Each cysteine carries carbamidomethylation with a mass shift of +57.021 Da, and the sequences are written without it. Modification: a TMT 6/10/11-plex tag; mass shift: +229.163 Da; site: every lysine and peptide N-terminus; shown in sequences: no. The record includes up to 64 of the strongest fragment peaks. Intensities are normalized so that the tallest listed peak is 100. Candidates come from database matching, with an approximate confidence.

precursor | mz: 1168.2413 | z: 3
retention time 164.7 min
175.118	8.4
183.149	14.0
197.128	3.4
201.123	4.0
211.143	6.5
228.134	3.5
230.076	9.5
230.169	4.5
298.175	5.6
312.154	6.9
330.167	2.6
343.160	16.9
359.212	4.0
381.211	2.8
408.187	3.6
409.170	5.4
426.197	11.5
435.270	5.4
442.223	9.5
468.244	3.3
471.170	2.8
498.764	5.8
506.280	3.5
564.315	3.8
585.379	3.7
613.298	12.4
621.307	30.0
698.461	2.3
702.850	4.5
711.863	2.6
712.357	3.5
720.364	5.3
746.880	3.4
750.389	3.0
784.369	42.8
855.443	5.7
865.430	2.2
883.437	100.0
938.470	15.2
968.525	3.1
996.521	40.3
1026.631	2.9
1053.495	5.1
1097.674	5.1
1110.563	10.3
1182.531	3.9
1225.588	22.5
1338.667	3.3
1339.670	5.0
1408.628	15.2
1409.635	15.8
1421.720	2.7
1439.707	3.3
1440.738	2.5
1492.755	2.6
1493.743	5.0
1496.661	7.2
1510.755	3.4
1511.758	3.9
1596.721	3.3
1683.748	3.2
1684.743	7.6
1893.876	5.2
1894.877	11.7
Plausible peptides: {"EFDYVINDLTAVPISTSPEEDSTWEFLR": "99%"}
Modified residues: only the fixed ones
Calculated monoisotopic mass: 3501.7031 Da
Error: -0.3 ppm
Matched intensity: 82%
Bond coverage: 22 of 27
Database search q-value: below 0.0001
Species: Felis catus
Residues whose order the peaks leave open: P13-I14, T16-S17, P18-E19, S22-T23, F26-L27
Annotated peaks: y1+ (175.12), internal PI-CO (183.15), internal VP (197.13), internal IS (201.12), internal PI (211.14), internal IN (228.13), internal ND (230.08), whole tag (230.17), internal PIS (298.18), internal DLT-H2O (312.15), internal DLT (330.17), internal IND (343.16), b1+ (359.21), y3+ (435.27), internal PEED (471.17), b2+ (506.28), y4+ (564.32), b3+ (621.31), y5+ (750.39), b4+ (784.37), a5+ (855.44), b5-H2O+ (865.43), b5+ (883.44), y7+ (938.47), a6+ (968.53), b6+ (996.52), y8+ (1053.50), b7+ (1110.56), y9+ (1182.53), b8+ (1225.59), b9+ (1338.67), b9+ iso1 (1339.67), y11+ (1408.63), y11+ iso1 (1409.64), b10-H2O+ (1421.72), b10+ (1439.71), b11-H2O+ (1492.76), b11-NH3+ (1493.74), b11+ (1510.76), b11+ iso1 (1511.76), y13+ (1596.72), y14+ (1683.75), y16+ (1893.88), y16+ iso1 (1894.88)

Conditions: Organism of origin: Felis catus. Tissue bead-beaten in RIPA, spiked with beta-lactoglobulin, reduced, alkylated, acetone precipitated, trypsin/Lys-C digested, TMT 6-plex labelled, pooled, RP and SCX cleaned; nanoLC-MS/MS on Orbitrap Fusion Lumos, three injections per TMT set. Protease used: trypsin. The experiment used Orbitrap Fusion Lumos as its mass spectrometer.